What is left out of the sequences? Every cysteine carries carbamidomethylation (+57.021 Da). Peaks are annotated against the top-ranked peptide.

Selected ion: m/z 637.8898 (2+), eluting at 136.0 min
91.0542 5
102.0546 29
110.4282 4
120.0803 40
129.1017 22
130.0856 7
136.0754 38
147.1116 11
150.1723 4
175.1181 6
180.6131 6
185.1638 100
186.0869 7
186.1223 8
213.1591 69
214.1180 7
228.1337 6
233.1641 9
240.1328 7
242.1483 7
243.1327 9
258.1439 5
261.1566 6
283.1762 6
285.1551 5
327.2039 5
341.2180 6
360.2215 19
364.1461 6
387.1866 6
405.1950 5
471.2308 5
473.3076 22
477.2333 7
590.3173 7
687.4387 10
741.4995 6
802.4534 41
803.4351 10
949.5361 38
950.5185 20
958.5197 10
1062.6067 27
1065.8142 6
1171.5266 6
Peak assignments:
y1	147.1116
y3	360.2215
y6	687.4387
y7	802.4534
y8	949.5361
y9	1062.6067
b2	213.1591
b4	473.3076
y1-H2O	129.1017
y1-NH3	130.0856
a2	185.1638
NV-CO internal	186.1223
NV internal	214.1180
LN internal	228.1337
IF-CO internal	233.1641
IF internal	261.1566
LLN internal	341.2180
FDT internal	364.1461
IFDT internal	477.2333
immonium F	120.0803
Peptide matches:
* LVIFDTLLNVK (confidence 0.99)
Modifications: none
Theoretical neutral mass: 1273.7646 Da
Matched intensity: 68%
From protein: PRKAG (MEDL_5895, A0A8S3Q857)
Position in protein: 330-340
Species: Mytilus edulis

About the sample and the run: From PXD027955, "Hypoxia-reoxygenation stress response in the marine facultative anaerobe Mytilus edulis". The sample analysed here came from Mytilus edulis. Sample details: material: digestive gland mitochondria; extract: phosphoprotein enrichment; treatment: normoxic control. Proteins were digested with trypsin. MS/MS acquired on Q Exactive.